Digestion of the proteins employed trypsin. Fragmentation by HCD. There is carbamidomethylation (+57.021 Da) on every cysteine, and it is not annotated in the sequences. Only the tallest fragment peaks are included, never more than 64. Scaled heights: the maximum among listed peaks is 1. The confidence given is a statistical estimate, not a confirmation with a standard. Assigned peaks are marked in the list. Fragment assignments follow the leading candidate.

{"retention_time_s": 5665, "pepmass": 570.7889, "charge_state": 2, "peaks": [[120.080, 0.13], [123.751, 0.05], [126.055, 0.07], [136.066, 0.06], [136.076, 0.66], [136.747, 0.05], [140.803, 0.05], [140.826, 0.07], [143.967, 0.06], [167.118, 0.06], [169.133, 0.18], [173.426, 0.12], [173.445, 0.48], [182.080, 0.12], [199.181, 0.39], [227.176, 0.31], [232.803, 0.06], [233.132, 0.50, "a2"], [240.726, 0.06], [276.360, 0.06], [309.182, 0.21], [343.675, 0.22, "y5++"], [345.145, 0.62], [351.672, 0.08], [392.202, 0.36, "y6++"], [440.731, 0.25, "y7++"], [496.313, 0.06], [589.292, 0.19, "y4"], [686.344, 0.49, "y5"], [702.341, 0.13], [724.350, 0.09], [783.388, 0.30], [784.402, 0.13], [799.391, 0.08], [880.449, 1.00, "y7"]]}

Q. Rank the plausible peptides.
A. M(ox)LPPPPMWR (99%)

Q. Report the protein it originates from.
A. RNA-binding protein with serine-rich domain 1 (Rnps1, Q99M28), residues 256 to 264.

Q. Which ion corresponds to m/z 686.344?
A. m/z 686.344 represents y5, namely the last 5 residues (PPMWR), charge 1+.

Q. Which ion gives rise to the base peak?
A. Peak m/z 880.449 -> y7: the last 7 residues (PPPPMWR), charge 1+.